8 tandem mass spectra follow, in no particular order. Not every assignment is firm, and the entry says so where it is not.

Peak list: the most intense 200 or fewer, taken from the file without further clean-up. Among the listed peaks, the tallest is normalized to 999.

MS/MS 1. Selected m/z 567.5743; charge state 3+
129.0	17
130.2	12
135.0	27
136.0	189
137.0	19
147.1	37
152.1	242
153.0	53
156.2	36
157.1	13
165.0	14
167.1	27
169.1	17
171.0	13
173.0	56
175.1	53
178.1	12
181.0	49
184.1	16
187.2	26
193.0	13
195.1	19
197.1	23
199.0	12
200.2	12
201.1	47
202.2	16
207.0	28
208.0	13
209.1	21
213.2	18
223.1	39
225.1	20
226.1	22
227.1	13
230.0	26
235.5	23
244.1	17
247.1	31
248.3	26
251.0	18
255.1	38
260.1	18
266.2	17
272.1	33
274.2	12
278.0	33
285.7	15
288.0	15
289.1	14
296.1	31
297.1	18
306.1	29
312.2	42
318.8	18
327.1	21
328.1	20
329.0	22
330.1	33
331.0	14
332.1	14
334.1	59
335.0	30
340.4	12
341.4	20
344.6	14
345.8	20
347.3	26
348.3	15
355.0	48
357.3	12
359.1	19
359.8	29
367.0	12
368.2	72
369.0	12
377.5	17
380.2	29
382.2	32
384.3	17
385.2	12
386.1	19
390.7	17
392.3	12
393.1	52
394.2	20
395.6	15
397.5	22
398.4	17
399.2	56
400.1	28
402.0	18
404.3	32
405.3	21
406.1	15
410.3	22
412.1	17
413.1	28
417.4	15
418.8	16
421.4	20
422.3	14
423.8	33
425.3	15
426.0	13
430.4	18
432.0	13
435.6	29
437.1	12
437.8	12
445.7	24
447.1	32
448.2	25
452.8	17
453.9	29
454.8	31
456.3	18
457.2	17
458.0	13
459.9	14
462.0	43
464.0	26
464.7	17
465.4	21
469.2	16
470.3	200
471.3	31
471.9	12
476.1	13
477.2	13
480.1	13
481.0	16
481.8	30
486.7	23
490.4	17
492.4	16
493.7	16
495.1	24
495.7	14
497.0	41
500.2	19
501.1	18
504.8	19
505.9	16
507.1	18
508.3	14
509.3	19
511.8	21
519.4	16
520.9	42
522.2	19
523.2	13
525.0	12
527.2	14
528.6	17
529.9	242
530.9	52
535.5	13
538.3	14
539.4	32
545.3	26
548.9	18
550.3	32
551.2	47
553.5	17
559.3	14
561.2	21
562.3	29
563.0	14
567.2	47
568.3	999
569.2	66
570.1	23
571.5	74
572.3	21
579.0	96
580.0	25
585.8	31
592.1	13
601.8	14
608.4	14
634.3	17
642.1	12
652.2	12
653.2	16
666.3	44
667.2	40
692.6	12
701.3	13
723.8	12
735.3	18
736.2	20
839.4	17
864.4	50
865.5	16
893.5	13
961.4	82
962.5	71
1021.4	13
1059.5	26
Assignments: 175.1: y_1+; 312.2: y_2+; 399.2: y_3+; 470.3: y_4+; 666.3: y_6+; 481.8: y_8++; 1059.5: y_9+; 579.0: y_10++; 201.1: b_2+; 382.2: y_3-NH3+; 864.4: y_8-H3PO4+; 961.4: y_9-H3PO4+; 529.9: y_10-H3PO4++ or y_13+++; 136.0: Imm-Y; 471.3: y_4+ isotope; 865.5: y_8-H3PO4+ isotope
Proposed sequence: ISYT[+79.9663]PPES[+79.9663]PVASHR
Certainty: 80%
Other contenders: IS[+79.9663]YTPPES[+79.9663]PVASHR [20%]
Localization is not certain.

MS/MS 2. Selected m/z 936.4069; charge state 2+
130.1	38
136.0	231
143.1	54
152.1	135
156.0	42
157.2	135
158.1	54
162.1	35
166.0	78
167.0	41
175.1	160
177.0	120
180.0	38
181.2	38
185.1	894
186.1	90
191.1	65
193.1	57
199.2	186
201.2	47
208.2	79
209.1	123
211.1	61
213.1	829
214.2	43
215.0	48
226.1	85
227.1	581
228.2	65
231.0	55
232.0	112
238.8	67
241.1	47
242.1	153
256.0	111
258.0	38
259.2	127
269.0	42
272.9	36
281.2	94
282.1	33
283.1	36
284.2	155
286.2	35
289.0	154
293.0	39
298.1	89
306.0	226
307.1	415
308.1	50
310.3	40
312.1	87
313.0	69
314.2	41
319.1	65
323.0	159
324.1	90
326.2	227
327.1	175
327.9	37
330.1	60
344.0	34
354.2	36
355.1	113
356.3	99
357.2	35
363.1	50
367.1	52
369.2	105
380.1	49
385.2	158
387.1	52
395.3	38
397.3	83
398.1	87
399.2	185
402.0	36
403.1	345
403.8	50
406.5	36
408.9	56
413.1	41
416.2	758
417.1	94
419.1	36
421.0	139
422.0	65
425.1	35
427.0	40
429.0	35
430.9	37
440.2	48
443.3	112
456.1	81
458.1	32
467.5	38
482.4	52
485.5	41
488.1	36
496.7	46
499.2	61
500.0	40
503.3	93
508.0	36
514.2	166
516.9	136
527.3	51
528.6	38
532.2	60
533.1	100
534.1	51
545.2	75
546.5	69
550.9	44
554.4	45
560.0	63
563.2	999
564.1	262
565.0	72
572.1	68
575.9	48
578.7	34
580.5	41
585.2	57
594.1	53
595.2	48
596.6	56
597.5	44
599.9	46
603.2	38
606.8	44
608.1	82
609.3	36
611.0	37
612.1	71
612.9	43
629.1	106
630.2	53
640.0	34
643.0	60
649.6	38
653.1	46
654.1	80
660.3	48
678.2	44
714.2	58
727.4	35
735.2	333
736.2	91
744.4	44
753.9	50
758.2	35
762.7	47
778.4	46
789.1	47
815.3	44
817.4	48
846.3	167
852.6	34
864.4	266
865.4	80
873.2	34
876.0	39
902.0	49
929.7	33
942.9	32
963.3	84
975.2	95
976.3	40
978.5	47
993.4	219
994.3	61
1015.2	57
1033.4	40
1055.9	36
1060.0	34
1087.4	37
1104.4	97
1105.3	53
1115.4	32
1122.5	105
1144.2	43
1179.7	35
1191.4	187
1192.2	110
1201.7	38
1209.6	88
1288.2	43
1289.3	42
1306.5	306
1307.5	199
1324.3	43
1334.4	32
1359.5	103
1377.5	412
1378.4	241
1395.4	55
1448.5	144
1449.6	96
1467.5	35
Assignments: 175.1: y_1+; 232.0: y_2+; 319.1: y_3+; 416.2: y_4+; 563.2: y_5+; 735.2: y_7+; 864.4: y_8+; 993.4: y_9+; 1122.5: y_10+; 213.1: b_2+; 326.2: b_3+; 397.3: b_4+; 157.2: y_1-H2O+; 398.1: y_4-H2O+; 660.3: y_6-H2O+; 846.3: y_8-H2O+; 1104.4: y_10-H2O+; 1191.4: y_11-H3PO4+; 1306.5: y_12-H3PO4+; 1377.5: y_13-H3PO4+; 1448.5: y_14-H3PO4+; 185.1: a_2+; 298.1: a_3+; 369.2: a_4+; 417.1: y_4+ isotope; 564.1: y_5+ isotope; 736.2: y_7+ isotope; 865.4: y_8+ isotope; 994.3: y_9+ isotope; 1307.5: y_12-H3PO4+ isotope; 1378.4: y_13-H3PO4+ isotope; 1449.6: y_14-H3PO4+ isotope
Proposed sequence: VLLAADS[+79.9663]EEEGDFPSGR
Certainty: 99%

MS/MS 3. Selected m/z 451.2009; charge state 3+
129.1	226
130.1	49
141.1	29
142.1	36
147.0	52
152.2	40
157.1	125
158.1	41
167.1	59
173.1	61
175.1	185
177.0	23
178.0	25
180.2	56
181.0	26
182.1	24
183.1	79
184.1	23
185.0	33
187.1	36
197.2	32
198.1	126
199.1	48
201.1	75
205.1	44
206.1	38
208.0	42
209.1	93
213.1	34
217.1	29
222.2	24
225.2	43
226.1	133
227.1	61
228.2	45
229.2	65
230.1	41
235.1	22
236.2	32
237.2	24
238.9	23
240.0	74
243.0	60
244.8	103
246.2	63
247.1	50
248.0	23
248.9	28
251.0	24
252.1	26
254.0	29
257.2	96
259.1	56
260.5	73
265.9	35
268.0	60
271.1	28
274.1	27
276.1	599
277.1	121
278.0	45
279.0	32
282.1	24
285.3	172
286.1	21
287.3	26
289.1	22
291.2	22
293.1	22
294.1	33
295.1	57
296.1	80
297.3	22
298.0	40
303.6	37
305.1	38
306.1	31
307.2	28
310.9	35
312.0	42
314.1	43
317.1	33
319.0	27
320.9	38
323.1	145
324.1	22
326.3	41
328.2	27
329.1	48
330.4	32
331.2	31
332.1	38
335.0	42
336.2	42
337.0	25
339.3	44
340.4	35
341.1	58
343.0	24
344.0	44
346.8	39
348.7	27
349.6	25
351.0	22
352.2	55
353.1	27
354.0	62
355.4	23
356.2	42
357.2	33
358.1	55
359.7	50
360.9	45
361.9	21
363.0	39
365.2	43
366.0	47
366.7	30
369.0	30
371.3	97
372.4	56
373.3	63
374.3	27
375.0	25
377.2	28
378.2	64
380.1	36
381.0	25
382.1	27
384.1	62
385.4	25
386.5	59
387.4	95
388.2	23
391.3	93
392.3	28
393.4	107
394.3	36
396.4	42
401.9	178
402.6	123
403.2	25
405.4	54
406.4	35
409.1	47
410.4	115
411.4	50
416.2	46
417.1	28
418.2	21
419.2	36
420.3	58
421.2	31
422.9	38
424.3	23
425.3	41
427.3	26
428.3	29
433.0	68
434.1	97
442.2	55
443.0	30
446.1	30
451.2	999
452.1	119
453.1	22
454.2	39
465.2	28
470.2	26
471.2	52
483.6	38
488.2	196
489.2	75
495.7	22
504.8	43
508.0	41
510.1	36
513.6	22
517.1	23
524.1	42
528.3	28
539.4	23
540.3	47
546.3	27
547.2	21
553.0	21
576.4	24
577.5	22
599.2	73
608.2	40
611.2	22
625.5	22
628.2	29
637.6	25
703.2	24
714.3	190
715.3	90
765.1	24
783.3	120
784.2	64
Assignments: 175.1: y_1+; 276.1: y_2+; 488.2: y_4+; 714.3: y_6+; 229.2: b_2+; 471.2: b_4+; 157.1: y_1-H2O+; 259.1: y_2-NH3+; 783.3: y_7-H3PO4+; 201.1: a_2+; 489.2: y_4+ isotope; 715.3: y_6+ isotope; 784.2: y_7-H3PO4+ isotope
Proposed sequence: LDNKS[+79.9663]PEPDTR
Certainty: 99%

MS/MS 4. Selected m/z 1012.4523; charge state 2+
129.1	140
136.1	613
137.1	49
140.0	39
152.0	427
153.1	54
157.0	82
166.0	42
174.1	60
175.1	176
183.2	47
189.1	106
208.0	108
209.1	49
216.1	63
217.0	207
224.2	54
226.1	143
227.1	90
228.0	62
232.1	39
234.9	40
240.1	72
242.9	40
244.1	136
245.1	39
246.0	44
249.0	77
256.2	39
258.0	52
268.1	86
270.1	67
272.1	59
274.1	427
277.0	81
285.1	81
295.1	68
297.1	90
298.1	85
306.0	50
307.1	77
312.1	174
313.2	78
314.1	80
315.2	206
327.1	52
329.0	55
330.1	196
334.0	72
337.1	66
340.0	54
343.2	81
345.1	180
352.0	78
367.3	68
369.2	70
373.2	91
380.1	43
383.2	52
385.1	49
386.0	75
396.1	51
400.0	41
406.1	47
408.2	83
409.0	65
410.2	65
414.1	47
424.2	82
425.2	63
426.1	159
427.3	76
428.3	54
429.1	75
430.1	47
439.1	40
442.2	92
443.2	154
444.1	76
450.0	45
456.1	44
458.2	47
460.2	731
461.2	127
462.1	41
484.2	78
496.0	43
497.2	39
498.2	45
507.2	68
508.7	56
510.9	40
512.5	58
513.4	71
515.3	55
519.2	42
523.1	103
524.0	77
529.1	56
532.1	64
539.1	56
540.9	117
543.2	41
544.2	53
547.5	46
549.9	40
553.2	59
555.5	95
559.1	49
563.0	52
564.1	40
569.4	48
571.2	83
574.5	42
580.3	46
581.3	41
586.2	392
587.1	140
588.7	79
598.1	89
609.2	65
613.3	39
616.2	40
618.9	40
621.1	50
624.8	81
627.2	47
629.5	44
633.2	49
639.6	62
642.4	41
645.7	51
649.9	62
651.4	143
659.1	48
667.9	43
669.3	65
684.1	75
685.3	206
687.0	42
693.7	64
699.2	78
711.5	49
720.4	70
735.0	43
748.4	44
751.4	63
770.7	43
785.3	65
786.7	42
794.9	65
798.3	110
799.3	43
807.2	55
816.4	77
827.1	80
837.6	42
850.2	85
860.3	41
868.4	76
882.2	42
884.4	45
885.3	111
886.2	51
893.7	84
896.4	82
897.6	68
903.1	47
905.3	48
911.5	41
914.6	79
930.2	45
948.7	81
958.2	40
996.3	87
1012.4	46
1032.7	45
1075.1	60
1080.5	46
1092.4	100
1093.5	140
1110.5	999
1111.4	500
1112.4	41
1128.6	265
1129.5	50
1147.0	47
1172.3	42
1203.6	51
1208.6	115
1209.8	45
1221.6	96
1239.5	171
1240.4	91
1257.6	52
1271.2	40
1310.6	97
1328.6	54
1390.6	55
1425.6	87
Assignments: 175.1: y_1+; 460.2: y_4+; 627.2: y_5+; 684.1: y_6+; 896.4: y_8+; 1111.4: y_10+; 1208.6: y_11+; 217.0: b_2+; 274.1: b_3+; 373.2: b_4+; 616.2: b_6+; 157.0: y_1-H2O+; 442.2: y_4-H2O+; 609.2: y_5-H2O+; 586.2: y_6-H3PO4+; 685.3: y_7-H3PO4+; 1310.6: y_13-H3PO4+; 1390.6: y_13-H2O+; 1425.6: y_14-H3PO4+; 484.2: b_5-NH3+; 598.1: b_6-H2O+; 189.1: a_2+; 246.0: a_3+; 345.1: a_4+ or y_3-H2O+; 443.2: y_9-H3PO4++ or y_4-NH3+; 798.3: b_8-H2O+ or y_8-H3PO4+; 1110.5: y_11-H3PO4+ or b_11-H2O+; 461.2: y_4+ isotope; 587.1: y_6-H3PO4+ isotope; 1112.4: y_10+ isotope
Proposed sequence: SEGVQDAEPQSLVGS[+79.9663]PSTR
Certainty: 90%
Other contenders: SEGVQDAEPQSLVGSPS[+79.9663]TR [5%]
Localization is not certain.

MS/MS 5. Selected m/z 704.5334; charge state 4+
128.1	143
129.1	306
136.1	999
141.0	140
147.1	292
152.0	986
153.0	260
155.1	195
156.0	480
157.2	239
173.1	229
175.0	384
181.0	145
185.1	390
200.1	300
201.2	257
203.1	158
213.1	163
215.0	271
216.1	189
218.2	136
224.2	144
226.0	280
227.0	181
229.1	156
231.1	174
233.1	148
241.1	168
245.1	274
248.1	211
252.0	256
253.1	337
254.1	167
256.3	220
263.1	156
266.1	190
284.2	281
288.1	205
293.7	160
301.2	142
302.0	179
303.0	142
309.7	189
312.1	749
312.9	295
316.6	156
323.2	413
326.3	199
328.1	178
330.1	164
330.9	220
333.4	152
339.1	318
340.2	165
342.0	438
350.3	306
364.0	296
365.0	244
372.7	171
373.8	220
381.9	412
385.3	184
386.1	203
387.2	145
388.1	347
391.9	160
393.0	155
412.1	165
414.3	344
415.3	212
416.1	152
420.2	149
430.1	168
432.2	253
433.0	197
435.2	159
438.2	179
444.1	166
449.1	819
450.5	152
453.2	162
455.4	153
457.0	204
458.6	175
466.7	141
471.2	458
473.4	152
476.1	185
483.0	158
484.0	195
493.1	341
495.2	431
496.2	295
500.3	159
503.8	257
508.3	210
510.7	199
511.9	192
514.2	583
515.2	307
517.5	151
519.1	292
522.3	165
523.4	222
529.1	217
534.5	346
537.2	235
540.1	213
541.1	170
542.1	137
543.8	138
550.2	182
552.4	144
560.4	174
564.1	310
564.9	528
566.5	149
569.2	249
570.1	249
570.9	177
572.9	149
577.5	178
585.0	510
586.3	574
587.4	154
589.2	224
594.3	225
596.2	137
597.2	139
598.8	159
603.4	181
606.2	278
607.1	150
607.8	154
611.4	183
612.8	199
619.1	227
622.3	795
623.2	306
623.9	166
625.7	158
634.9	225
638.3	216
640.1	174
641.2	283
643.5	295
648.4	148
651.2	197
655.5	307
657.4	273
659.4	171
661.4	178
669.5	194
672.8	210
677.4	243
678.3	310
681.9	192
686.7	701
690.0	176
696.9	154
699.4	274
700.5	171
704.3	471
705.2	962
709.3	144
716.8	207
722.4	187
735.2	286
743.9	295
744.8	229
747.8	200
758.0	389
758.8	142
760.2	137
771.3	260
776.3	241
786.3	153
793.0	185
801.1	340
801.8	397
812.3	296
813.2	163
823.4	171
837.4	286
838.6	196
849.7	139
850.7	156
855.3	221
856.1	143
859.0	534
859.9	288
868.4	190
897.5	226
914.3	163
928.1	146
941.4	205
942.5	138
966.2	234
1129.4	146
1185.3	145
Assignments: 175.0: y_1+; 312.1: y_2+; 449.1: y_3+; 586.3: y_4+; 699.4: y_5+; 350.3: y_5++; 812.3: y_6+; 941.4: y_7+; 471.2: y_7++; 686.7: y_11++; 743.9: y_12++; 801.8: y_13++; 534.5: y_13+++; 859.0: y_14++; 381.9: b_3+; 364.0: b_3-H2O+; 514.2: b_5-H3PO4+; 173.1: a_2+; 587.4: y_4+ isotope; 813.2: y_6+ isotope; 942.5: y_7+ isotope
Proposed sequence: SLT[+79.9663]MVEDNEDDDEDGEELLHHHR
Certainty: 55%
Other contenders: S[+79.9663]LTMVEDNEDDDEDGEELLHHHR [45%]
Localization is not certain.

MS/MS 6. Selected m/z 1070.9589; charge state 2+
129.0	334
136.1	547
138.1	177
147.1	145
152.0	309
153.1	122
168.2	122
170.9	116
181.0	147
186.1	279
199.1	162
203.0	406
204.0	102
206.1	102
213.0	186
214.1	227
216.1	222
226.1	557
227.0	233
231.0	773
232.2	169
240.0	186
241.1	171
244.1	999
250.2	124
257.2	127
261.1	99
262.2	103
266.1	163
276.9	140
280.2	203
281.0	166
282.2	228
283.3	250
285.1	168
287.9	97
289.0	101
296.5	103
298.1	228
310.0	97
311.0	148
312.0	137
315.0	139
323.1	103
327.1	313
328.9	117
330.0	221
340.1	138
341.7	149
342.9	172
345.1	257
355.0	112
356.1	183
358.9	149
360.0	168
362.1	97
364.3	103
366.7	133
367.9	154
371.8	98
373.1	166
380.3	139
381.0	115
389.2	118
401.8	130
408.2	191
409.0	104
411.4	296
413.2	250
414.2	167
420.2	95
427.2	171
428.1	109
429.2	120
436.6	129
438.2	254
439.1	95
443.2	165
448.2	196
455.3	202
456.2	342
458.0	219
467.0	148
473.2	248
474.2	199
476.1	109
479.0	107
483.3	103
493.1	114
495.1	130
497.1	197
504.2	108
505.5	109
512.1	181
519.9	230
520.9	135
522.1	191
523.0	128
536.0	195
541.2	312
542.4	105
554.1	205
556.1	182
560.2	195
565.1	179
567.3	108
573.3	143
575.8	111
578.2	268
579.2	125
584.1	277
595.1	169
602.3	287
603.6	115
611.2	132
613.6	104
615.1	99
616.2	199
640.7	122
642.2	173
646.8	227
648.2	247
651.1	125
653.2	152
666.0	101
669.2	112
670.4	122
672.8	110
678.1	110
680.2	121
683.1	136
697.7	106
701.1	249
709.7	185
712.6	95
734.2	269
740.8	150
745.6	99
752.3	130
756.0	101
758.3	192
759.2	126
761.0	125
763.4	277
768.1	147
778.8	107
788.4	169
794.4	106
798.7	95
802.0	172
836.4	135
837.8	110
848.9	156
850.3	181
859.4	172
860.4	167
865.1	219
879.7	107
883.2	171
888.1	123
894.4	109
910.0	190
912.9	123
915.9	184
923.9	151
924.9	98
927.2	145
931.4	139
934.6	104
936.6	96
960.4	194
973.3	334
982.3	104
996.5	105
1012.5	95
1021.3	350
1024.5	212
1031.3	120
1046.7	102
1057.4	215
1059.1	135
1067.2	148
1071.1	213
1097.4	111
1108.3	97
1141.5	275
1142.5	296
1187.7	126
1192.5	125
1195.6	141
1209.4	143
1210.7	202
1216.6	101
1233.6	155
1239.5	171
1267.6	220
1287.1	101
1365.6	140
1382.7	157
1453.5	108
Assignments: no assignments
Proposed sequence: none found

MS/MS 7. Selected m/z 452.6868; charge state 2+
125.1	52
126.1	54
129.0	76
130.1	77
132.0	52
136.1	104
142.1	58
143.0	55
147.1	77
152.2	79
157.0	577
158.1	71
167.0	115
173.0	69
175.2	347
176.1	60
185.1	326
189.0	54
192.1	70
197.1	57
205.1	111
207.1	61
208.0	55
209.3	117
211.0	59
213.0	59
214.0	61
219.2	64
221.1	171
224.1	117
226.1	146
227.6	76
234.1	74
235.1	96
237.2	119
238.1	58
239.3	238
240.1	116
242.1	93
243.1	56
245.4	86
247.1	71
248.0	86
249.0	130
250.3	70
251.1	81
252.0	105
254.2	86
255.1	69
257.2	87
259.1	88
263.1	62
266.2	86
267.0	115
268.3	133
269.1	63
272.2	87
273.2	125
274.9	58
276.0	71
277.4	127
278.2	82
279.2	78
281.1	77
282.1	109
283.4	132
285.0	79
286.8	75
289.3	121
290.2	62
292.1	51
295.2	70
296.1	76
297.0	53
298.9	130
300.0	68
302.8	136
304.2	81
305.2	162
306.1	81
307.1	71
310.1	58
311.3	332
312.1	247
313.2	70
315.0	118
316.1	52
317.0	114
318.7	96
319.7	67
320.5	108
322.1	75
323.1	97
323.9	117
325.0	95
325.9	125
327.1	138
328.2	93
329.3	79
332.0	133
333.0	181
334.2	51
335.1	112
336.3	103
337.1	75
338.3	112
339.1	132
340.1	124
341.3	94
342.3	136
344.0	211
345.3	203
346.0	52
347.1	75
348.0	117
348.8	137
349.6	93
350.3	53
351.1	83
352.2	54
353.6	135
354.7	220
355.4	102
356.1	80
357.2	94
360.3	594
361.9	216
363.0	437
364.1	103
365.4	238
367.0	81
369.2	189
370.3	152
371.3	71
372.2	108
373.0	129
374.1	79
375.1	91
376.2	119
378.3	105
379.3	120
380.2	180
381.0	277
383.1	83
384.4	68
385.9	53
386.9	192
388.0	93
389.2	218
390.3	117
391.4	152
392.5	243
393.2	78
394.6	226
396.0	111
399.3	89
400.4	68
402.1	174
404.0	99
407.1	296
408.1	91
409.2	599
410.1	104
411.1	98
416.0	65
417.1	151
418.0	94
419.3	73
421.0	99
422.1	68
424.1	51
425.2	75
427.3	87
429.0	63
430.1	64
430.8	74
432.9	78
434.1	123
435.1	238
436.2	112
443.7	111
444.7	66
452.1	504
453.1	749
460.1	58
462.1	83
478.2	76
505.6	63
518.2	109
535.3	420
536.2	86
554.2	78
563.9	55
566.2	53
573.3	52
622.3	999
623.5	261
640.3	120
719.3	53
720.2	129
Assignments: 175.2: y_1+; 409.2: y_3+; 720.2: y_6+; 185.1: b_2+; 272.2: b_3+; 535.3: y_5-H3PO4+; 622.3: y_6-H3PO4+; 719.3: y_7-H3PO4+; 360.3: y_7-H3PO4++; 254.2: b_3-H2O+; 157.0: a_2+; 443.7: precursor-H2O++; 410.1: y_3+ isotope; 536.2: y_5-H3PO4+ isotope; 623.5: y_6-H3PO4+ isotope
Proposed sequence: SPSGS[+79.9663]PHR
Certainty: 60%
Other contenders: S[+79.9663]PSGSPHR [30%]
Localization is not certain.

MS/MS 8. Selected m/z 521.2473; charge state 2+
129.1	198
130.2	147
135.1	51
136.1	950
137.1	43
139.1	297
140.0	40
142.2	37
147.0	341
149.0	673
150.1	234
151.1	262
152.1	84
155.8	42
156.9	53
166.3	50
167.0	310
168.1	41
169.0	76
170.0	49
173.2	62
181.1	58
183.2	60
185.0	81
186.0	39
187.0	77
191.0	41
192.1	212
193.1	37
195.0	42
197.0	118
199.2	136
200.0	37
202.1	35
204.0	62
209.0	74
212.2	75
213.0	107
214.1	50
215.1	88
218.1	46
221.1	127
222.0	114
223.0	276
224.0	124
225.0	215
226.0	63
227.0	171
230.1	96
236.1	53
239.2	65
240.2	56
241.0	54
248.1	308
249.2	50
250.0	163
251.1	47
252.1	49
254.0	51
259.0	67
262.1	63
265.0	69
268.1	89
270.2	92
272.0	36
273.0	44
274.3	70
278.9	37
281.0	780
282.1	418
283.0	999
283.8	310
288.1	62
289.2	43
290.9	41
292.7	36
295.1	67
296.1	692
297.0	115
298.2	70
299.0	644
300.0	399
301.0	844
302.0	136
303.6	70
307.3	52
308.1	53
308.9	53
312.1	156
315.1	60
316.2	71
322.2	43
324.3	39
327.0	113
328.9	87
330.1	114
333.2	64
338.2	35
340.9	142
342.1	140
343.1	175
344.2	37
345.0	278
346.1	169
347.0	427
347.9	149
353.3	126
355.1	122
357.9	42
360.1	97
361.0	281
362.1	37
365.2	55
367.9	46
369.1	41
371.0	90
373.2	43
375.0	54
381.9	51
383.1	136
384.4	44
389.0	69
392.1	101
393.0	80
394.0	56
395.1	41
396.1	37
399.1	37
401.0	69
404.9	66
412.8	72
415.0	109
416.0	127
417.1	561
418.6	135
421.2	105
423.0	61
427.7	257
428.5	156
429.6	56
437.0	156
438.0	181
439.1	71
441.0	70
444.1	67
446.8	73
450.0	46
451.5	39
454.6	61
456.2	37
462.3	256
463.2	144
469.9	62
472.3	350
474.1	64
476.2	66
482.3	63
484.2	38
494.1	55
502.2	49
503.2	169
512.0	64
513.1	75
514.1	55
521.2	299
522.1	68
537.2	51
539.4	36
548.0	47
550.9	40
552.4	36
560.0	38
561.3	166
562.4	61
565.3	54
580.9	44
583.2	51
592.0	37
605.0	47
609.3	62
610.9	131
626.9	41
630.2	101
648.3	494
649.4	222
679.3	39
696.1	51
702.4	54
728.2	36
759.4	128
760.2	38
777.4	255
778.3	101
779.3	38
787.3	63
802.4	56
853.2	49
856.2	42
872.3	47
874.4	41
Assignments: 147.0: y_1+; 248.1: y_2+; 462.3: y_4+; 561.3: y_5+; 281.0: y_5++; 648.3: y_6+; 777.4: y_7+; 874.4: y_8+; 265.0: b_2+; 129.1: y_1-H2O+; 230.1: y_2-H2O+; 759.4: y_7-H2O+; 167.0: b_2-H3PO4+; 296.1: b_3-H3PO4+; 383.1: b_4-H3PO4+; 482.3: b_5-H3PO4+; 583.2: b_6-H3PO4+; 472.3: precursor-H3PO4++; 562.4: y_5+ isotope; 649.4: y_6+ isotope; 760.2: y_7-H2O+ isotope; 778.3: y_7+ isotope
Proposed sequence: S[+79.9663]PESVTLTK
Certainty: 99%

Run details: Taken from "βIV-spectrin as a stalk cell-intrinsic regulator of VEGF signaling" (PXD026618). Taxonomy: Mus musculus. The instrument in this experiment was Orbitrap Fusion Lumos. The fragment scans are low resolution (about ±0.5 m/z).